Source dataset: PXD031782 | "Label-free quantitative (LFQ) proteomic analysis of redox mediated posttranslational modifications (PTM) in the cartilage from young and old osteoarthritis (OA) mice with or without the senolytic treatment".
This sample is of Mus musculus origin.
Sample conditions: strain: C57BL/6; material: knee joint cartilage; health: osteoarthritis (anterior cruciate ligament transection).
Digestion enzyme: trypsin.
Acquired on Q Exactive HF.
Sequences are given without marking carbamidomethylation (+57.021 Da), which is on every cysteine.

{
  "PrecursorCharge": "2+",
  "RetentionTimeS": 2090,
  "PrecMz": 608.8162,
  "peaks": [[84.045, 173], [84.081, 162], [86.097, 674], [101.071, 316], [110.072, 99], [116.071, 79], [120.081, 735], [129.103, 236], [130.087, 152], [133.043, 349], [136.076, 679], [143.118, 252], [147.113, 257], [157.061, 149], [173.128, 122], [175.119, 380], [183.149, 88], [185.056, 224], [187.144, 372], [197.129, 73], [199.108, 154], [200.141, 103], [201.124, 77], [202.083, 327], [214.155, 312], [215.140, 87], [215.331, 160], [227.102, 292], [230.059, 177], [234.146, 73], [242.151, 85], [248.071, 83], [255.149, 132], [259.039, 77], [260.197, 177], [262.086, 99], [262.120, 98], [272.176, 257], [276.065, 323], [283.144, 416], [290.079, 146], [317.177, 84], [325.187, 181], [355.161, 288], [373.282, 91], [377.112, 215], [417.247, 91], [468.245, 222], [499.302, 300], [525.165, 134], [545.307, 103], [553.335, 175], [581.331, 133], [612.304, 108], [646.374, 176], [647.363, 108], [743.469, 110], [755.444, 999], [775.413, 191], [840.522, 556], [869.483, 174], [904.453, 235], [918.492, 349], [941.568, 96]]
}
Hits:
1. CDTPEQLLLK, firm
Modified residues: only the fixed ones
Molecular formula: C52H89N13O18S
Calculated monoisotopic mass: 1215.6169 Da
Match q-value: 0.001
From protein: Integrin beta-2-like protein (Itgb2l, Q3UV74)
Observed mass: 1215.618 Da
Order not shown by the fragments: C1-D2, E5-L7
Interpreted peaks: imm E-H2O at 84.045 | imm K-NH3 at 84.081 | imm L/I at 86.097 | imm Q at 101.071 | y1-H2O+ at 129.103 | y1-NH3+ at 130.087 | a1+ at 133.043 | y1+ at 147.113 | a2+ at 248.071 | y2+ at 260.197 | b2+ at 276.065 | internal PEQ at 355.161 | y3+ at 373.282 | b3+ at 377.112 | internal PEQL at 468.245 | internal PEQLL at 581.331 | y6+ at 743.469 | y7+ at 840.522 | y8+ at 941.568